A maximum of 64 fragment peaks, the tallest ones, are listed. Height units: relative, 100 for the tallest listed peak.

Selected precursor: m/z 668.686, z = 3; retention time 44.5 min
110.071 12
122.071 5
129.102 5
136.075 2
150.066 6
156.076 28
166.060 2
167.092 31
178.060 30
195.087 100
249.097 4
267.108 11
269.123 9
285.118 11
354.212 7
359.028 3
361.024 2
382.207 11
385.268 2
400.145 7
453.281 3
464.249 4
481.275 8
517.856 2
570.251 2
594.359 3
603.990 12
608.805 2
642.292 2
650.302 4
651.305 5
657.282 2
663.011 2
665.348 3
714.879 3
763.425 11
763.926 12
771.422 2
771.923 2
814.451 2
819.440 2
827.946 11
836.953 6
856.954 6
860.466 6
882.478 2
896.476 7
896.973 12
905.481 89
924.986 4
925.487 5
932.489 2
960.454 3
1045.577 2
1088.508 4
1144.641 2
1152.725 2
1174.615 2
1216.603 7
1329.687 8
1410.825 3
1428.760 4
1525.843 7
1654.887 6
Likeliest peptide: GHPGNLVIKQRFSGIDEH [0.99]
Modifications: none | Elemental formula: C88H138N28O26 | Explained intensity: 72% | Bonds covered: 13 of 17 | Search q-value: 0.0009 | Organism: Homo sapiens | Order taken from the database: G1-H2, G4-N5, R11-F12, G14-I15
Peak labels:
110.071: Imm-H
156.076: y1
167.092: a2
195.087: b2
267.108: y2-H2O
269.123: internal PGN
285.118: y2
382.207: internal PGNL
400.145: y3
481.275: internal PGNLV
570.251: y5
594.359: internal PGNLVI
603.990: y16+++
608.805: y10++
657.282: y6
663.011: precursor-NH3+++
665.348: y11++
714.879: y12++
771.422: y13++
771.923: y13++ isotope
819.440: y14-H2O++
856.954: y15++
860.466: b16++
896.476: y16-H2O++
896.973: y16-NH3++
905.481: y16++
924.986: b17++
925.487: b17++ isotope
960.454: y8
1088.508: y9
1216.603: y10
1329.687: y11
1428.760: y12

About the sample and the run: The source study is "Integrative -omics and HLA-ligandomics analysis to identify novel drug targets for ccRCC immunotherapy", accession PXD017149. The sample was taken from Homo sapiens. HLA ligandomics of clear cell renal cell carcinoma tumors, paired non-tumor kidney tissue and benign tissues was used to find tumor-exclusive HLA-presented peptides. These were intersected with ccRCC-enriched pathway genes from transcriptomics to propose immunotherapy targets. Sample conditions: material: tumor tissue; clinical group: clear cell renal cell carcinoma; extract: HLA class II peptides (Tü39 and L243 immunoprecipitation). Was there a digestion step? No, the peptides were measured without protease treatment. Spectra were acquired by HCD fragmentation; the instrument was LTQ Orbitrap.